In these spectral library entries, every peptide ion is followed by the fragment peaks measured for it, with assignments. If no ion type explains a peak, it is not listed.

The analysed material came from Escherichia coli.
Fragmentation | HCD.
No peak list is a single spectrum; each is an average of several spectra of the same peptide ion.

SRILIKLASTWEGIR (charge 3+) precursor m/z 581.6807
143.118 = 11 internal GI-CO
158.092 = 8 y1-NH3
159.092 = 80 immonium W
171.113 = 12 internal GI
175.119 = 38 y1
260.139 = 8 internal TW-CO
288.134 = 9 internal TW
322.163 = 20 y5-NH3++
345.224 = 94 y3
456.255 = 15 y4-H2O
474.266 = 100 y4
660.345 = 86 y5
761.393 = 39 y6
848.425 = 93 y7
919.462 = 63 y8
1014.536 = 8 y9-H2O
1032.546 = 67 y9
Est. probability: 0.99

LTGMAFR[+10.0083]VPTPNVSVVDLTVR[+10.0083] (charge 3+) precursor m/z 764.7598
104.053 = 17 immonium M
120.081 = 41 immonium F
173.128 = 15 internal TV-CO
185.127 = 61 y1
187.144 = 40 a2
197.128 = 32 b2-H2O
201.123 = 27 internal TV
212.102 = 54 internal PN
215.138 = 25 b2
254.149 = 39 b3-H2O
272.159 = 15 b3
311.170 = 15 internal PNV
498.326 = 100 y4
613.353 = 28 y5
712.421 = 45 y6
787.413 = 17 b7
811.489 = 27 y7
898.521 = 68 y8
945.532 = 12 y17++
997.590 = 16 y9
1039.568 = 25 y19++
1056.587 = 21 a10
1084.581 = 14 b10
1208.684 = 14 y11
1406.784 = 13 y13
Est. probability: 0.99